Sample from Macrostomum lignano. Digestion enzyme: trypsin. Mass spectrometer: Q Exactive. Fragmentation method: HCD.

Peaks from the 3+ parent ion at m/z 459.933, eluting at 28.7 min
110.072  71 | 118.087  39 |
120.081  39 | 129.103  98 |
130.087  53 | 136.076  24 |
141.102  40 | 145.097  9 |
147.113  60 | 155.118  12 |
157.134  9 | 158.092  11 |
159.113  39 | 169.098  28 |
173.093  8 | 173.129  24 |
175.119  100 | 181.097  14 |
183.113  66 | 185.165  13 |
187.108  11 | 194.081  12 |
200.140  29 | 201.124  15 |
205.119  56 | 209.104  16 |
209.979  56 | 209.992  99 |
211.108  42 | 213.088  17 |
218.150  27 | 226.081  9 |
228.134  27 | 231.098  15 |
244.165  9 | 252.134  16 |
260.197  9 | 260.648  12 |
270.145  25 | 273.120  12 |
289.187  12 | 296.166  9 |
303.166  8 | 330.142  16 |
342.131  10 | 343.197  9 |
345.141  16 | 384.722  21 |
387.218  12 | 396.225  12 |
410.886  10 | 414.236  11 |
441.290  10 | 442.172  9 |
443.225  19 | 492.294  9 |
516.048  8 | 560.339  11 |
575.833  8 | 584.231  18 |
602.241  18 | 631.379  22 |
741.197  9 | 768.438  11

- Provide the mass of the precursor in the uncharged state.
  Neutral mass: 1376.777 Da; formula: (m/z − 1.00728) × 3.

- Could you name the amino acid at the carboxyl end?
  K, lysine.

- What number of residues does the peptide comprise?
  It has 14 residues.

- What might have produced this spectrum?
  - LNPATLHAVTAAAK: firm

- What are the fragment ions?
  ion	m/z
imm(H)	110.072
y1-18	129.103
y1-17	130.087
y3^2+	145.097
y1	147.113
a2	200.140
y2-17	201.124
b2-17	211.108
y2	218.150
b2	228.134
internal PAT-18	252.134
internal PAT	270.145
y3	289.187
y4-17	343.197
y8^2+	384.722
b4	396.225
y6	560.339
y12^2+	575.833
y7	631.379
y8	768.438

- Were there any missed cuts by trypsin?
  Count: 0.